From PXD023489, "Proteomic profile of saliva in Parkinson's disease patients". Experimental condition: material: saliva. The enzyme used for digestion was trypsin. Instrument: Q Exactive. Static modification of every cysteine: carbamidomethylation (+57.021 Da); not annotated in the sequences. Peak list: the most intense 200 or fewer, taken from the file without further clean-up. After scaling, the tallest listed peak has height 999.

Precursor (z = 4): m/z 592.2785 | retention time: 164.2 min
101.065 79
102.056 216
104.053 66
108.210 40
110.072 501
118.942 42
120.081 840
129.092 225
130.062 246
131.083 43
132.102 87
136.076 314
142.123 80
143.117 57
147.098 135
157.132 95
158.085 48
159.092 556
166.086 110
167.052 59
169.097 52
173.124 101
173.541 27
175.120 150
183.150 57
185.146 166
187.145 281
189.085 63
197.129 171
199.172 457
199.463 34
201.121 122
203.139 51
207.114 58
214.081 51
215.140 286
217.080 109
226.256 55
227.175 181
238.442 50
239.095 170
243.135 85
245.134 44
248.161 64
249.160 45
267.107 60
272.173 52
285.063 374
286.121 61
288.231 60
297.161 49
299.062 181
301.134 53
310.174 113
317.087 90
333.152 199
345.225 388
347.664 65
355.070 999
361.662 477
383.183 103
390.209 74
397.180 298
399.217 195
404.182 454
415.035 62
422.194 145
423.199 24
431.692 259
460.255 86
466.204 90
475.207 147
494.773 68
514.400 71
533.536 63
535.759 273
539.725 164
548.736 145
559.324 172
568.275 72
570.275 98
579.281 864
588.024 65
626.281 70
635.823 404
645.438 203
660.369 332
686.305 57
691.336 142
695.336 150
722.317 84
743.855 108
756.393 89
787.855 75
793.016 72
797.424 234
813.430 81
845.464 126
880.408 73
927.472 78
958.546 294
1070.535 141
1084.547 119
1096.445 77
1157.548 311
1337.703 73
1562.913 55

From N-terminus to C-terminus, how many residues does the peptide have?
The peptide is 22 residues long.

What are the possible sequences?
HFHWGGASSEISGSEHTVDGIR
Certainty: secure, 99%

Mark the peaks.
175.120 [y1], 345.225 [y3], 460.255 [y4], 559.324 [y5], 660.369 [y6], 797.424 [y7], 399.217 [y7++], 1070.535 [y10], 535.759 [y10++], 1157.548 [y11], 579.281 [y11++], 635.823 [y12++], 743.855 [y14++], 422.194 [b3], 333.152 [b5++], 722.317 [b6], 361.662 [b6++], 397.180 [b7++], 1096.445 [b10], 548.736 [b10++], 390.209 [y7-H2O++], 570.275 [y11-H2O++], 691.336 [y13-H2O++], 404.182 [b3-H2O], 431.692 [b8-H2O++], 475.207 [b9-H2O++], 539.725 [b10-H2O++], 588.024 [p-NH3++++], 189.085 [internal-SE-CO], 215.140 [internal-EI-CO], 217.080 [internal-SE], 243.135 [internal-EI], 267.107 [internal-EH], 102.056 [immonium E], 110.072 [immonium H], 120.081 [immonium F], 159.092 [immonium W], 423.199 [b3 isotope]

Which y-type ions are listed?
y1, y3, y4, y5, y6, y7, y10, y11, y12 and y14.

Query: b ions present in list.
b3, b5, b6, b7 and b10.

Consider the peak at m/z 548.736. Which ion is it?
m/z 548.736 is assigned as b10++, that is, the first 10 residues (HFHWGGASSE), charge 2+.